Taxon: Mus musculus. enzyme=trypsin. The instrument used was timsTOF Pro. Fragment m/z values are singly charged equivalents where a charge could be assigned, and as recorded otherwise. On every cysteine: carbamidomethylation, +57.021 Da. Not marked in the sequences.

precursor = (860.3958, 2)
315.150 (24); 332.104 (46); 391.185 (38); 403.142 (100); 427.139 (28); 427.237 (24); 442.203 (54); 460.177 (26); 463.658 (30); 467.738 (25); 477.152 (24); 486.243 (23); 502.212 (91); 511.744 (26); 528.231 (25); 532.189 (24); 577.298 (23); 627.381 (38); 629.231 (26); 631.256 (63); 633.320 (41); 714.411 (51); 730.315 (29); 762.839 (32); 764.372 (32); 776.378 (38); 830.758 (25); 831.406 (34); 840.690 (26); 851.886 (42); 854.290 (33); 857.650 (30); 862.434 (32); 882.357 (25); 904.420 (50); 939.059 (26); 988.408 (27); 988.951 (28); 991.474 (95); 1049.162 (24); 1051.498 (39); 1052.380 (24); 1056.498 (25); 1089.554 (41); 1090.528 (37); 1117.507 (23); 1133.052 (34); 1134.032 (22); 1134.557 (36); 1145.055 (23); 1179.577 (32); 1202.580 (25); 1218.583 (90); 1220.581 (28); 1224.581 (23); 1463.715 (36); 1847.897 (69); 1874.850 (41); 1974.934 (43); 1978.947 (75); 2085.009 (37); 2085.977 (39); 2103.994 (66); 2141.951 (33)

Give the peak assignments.
633.320 is y5, 1089.554 is y9, 1218.583 is y10, 332.104 is b3, 403.142 is b4, 502.212 is b5, 631.256 is b6, 730.315 is b7, 988.408 is b9, 851.886 is precursor-17^2

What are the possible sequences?
SDEAVEVEEVIEESR
Confidence in the match: 0.99

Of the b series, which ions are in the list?
b3, b4, b5, b6, b7 and b9.

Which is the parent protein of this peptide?
Caveolae-associated protein 1 (Cavin1, O54724), residues 205 to 219.

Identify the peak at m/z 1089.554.
Assignment for m/z 1089.554: y9, i.e. the last 9 residues (VEEVIEESR), charge 1+.

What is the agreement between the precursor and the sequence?
The computed m/z is 860.3996; the error is therefore -4.4 ppm.